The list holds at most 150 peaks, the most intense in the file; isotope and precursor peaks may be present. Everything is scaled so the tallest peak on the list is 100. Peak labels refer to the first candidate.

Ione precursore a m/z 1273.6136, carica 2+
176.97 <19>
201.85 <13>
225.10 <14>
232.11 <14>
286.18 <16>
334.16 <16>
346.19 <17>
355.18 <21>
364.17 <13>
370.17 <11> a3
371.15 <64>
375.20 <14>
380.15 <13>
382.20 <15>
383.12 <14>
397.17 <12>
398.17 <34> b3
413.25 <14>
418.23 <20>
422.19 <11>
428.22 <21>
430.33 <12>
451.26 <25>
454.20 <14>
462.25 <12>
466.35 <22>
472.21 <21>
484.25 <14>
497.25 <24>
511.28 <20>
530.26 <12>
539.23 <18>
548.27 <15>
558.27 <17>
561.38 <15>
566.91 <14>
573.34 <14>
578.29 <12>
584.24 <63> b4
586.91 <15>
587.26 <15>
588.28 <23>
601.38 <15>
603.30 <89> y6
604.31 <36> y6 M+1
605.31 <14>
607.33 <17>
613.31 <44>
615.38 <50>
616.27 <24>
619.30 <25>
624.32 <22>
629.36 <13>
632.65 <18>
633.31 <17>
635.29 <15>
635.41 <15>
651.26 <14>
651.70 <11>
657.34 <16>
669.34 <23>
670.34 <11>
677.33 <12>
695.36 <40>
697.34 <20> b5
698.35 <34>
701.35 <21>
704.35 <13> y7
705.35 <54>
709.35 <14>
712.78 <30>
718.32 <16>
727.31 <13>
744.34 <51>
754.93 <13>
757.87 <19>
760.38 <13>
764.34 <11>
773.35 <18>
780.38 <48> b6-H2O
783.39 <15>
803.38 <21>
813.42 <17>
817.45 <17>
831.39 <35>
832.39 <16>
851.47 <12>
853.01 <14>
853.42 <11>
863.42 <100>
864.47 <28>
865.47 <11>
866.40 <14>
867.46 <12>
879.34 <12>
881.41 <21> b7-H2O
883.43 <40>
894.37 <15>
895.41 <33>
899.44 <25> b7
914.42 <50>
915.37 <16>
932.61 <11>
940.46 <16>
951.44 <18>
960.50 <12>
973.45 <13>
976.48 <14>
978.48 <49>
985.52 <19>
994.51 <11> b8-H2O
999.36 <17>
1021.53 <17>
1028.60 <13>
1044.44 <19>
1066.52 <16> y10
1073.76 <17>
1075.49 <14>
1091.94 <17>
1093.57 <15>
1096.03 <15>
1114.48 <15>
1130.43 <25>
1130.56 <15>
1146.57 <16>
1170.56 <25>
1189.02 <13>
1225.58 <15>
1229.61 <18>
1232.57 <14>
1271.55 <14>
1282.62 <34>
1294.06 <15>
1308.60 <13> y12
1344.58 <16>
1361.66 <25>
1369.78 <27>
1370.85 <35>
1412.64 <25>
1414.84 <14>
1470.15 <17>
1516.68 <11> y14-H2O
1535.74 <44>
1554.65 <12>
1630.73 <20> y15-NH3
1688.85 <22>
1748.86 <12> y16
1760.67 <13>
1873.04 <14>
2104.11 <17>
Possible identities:
1) YSFWLTTIPEQNFQSTPSADTL, probability 50%
Neutral mass: 2545.213 Da

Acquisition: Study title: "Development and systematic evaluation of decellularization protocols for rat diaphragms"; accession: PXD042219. The specimen is from Rattus norvegicus. The digest was prepared with trypsin. The instrument was impact II.